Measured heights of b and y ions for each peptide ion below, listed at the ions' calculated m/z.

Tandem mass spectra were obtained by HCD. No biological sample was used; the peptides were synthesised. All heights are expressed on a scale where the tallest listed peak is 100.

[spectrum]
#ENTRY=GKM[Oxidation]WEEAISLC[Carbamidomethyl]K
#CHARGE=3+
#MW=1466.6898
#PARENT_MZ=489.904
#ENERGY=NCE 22
147.113;2.26 "y1"
186.124;2.53 "b2"
254.133;5.48 "y4++"
260.123;0.39 "b4++"
307.143;11.02 "y2"
310.675;17.69 "y5++"
324.644;4.42 "b5++"
333.159;0.92 "b3"
346.194;2.44 "y6++"
389.165;8.27 "b6++"
420.228;12.77 "y3"
424.684;24.22 "b7++"
481.226;9.93 "b8++"
507.260;100.00 "y4"
519.238;3.73 "b4"
524.742;3.82 "b9++"
568.276;0.61 "y9++"
620.344;40.72 "y5"
648.281;6.09 "b5"
691.381;19.62 "y6"
777.324;10.21 "b6"
820.423;7.28 "y7"
848.361;36.16 "b7"
961.445;2.34 "b8"

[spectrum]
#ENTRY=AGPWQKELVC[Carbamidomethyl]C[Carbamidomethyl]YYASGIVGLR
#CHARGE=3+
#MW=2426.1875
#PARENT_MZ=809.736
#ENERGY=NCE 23
175.119;10.27 "y1"
345.224;26.61 "y3"
412.198;6.86 "b4"
444.293;23.05 "y4"
540.257;6.21 "b5"
614.398;37.96 "y6"
629.816;11.49 "y11++"
665.308;19.47 "b11++"
701.430;65.58 "y7"
709.831;27.20 "y12++"
746.839;33.13 "b12++"
772.468;100.00 "y8"
828.371;28.03 "b13++"
863.889;25.39 "b14++"
907.405;8.89 "b15++"
910.478;21.39 "b8"
935.531;75.29 "y9"
944.476;9.08 "y16++"
1009.547;39.99 "b9"
1098.594;12.02 "y10"
1258.625;25.20 "y11"

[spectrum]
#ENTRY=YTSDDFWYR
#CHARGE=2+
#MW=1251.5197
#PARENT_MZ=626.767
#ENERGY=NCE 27
175.119;6.38 "y1"
265.118;35.50 "b2"
336.169;0.19 "y4++"
338.182;10.84 "y2"
352.150;0.25 "b3"
467.177;1.72 "b4"
494.712;0.62 "y7++"
524.262;13.96 "y3"
545.235;2.64 "y8++"
582.204;1.44 "b5"
671.330;17.26 "y4"
729.273;0.46 "b6"
786.357;14.88 "y5"
901.384;14.37 "y6"
915.352;0.42 "b7"
988.416;100.00 "y7"
1089.464;26.37 "y8"

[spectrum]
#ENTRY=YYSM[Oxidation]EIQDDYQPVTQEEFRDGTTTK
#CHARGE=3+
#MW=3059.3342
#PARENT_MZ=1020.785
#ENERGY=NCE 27
327.134;13.16 "b2"
414.166;15.77 "b3"
690.244;25.90 "b5"
803.328;13.27 "b6"
804.897;67.87 "y14++"
868.926;17.76 "y15++"
950.458;18.92 "y16++"
1007.971;25.85 "y17++"
1065.485;52.20 "y18++"
1129.514;100.00 "y19++"
1186.056;61.82 "y20++"
1250.577;20.70 "y21++"
1367.611;23.24 "y23++"
1608.786;18.25 "y14"

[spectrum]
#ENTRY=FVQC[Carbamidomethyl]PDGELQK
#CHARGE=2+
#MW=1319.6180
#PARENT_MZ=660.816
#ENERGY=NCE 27
147.113;7.63 "y1"
247.144;31.96 "b2"
275.171;5.48 "y2"
345.177;1.09 "y6++"
375.203;32.96 "b3"
388.255;8.15 "y3"
393.703;21.17 "y7++"
473.719;5.56 "y8++"
517.298;1.28 "y4"
535.233;12.22 "b4"
537.748;33.30 "y9++"
574.320;15.55 "y5"
587.282;3.96 "y10++"
689.346;5.00 "y6"
747.313;0.78 "b6"
786.399;100.00 "y7"
804.334;0.22 "b7"
933.377;1.98 "b8"
946.430;53.32 "y8"
1046.461;1.34 "b9"
1074.488;25.27 "y9"
1173.557;1.49 "y10"
1174.520;1.61 "b10"

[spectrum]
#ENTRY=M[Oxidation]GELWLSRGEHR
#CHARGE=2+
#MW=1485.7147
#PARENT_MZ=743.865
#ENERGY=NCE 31
175.119;73.10 "y1"
205.064;6.54 "b2"
312.178;100.00 "y2"
334.107;12.65 "b3"
371.191;2.08 "y6++"
498.242;12.32 "y4"
520.773;3.76 "y8++"
577.315;39.72 "y9++"
641.836;2.90 "y10++"
654.343;2.79 "y5"
656.809;3.83 "b11++"
670.347;11.45 "y11++"
854.459;2.99 "y7"
989.487;2.32 "b8"
1175.551;33.52 "b10"
1312.610;19.01 "b11"